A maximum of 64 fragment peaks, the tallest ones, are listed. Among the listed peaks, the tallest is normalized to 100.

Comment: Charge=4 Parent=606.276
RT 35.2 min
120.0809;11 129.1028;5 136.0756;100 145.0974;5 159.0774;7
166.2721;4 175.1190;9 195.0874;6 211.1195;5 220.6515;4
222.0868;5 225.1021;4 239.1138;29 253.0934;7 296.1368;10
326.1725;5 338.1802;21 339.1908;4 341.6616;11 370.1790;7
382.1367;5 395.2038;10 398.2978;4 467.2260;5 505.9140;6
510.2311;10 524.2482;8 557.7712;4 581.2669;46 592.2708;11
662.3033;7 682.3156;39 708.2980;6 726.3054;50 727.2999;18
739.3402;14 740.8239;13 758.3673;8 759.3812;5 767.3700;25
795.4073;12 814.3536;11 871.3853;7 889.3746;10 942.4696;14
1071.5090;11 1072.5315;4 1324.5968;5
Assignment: THGVDTDYPLDHEFITGGEYR [near certain]
Theoretical neutral mass: 2421.0873 Da
Explained intensity: 86%
Bond coverage: 16 of 20
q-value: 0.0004
Protein match: DNA gyrase subunit B (gyrB, P0AES7)
Taxon: Escherichia coli
Residues the ladder does not order: T1-H2, T6-D7, P9-L10, D11-H12
Peak assignments: 136.0756 is Y immonium; 726.3054 is b(7); 581.2669 is y(5); 682.3156 is y(6); 239.1138 is b(2); 767.3700 is y(13)²⁺; 338.1802 is y(2); 942.4696 is y(8); 739.3402 is internal-PLDHEF; 740.8239 is b(13)²⁺; 795.4073 is y(7); 341.6616 is y(6)²⁺; 120.0809 is F immonium; 592.2708 is internal-PLDHE; 814.3536 is b(14)²⁺; 1071.5090 is y(9); 296.1368 is b(3); 395.2038 is b(4); 510.2311 is b(5); 889.3746 is b(8); 175.1190 is y(1); 524.2482 is y(4); 758.3673 is y(13)-H2O²⁺; 253.0934 is internal-DH; 662.3033 is y(11)²⁺; 159.0774 is internal-TG; 195.0874 is internal-HG; 708.2980 is b(7)-H2O; 326.1725 is internal-PLD; 467.2260 is y(3); 211.1195 is a(2); 382.1367 is internal-DHE

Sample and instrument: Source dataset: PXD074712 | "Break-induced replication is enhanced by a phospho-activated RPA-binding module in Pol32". Species listed for the study: Escherichia coli and Saccharomyces cerevisiae. Sample details: material: recombinant Trx-Pol32 RBM (aa 248-264) fusion protein expressed in E. coli; treatment: in vitro kinase reaction with TAP-tagged Cdc5. The protease used was trypsin. Note that the data were acquired on Orbitrap Exploris 480 with HCD fragmentation.